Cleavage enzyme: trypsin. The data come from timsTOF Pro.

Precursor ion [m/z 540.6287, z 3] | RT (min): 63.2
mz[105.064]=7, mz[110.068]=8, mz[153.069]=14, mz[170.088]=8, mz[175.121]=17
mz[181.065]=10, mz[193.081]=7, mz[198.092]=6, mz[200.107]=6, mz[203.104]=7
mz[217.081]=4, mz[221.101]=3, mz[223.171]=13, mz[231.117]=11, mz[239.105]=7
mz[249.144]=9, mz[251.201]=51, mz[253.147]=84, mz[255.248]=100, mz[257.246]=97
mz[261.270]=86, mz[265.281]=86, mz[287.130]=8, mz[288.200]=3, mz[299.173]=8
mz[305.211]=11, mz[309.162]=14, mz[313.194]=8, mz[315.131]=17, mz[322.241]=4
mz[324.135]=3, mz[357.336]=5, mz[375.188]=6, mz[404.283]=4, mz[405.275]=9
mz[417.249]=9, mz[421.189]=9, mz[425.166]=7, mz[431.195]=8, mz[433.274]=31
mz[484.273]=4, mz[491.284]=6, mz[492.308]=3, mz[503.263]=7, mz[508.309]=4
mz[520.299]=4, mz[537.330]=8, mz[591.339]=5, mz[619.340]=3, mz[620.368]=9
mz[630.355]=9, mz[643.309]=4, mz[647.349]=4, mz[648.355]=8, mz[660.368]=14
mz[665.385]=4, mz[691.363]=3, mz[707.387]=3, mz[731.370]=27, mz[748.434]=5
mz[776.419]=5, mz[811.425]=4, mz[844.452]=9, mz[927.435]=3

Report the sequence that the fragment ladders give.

Neutral mass 1618.864 Da (precursor m/z 540.6287, 3+).

Start at 19.018 (water plus a proton) and follow the y series from the C-terminus:
y1 175.121: +156.103 = R
y2 288.200: +113.079 = L/I
y3 417.249: +129.049 = E
y 731.370: +314.121 = a gap consistent with Q + W
y 844.452: +113.082 = L/I
Subtracting the last y ion from MH+: 775.42 = unidentified residues

Start at 1.007 (a proton) and follow the b series from the N-terminus:
b1 433.274: +432.267 = Q with the terminal +304.21
b2 520.299: +87.025 = S
b3 648.355: +128.056 = Q
b4 776.419: +128.064 = Q

Combined: [TMTpro]-QSQQL<gap 314.121>ELR. These steps give only the mass of each gap. Each L may be isoleucine.

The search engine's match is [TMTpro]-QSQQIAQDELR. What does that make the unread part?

AQD accounts for the 314.121 gap (calc. 314.123).
Total: 1618.860 Da calculated, 1618.864 Da from the precursor.

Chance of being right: 99%
Labelled peaks:
m/z 433.274: b1
m/z 731.370: y6
m/z 175.121: y1
m/z 405.275: a1
m/z 620.368: a3
m/z 417.249: y3
m/z 630.355: b3-H2O
m/z 844.452: y7
m/z 648.355: b3
m/z 776.419: b4
m/z 520.299: b2
m/z 643.309: y5-NH3
m/z 492.308: a2
m/z 288.200: y2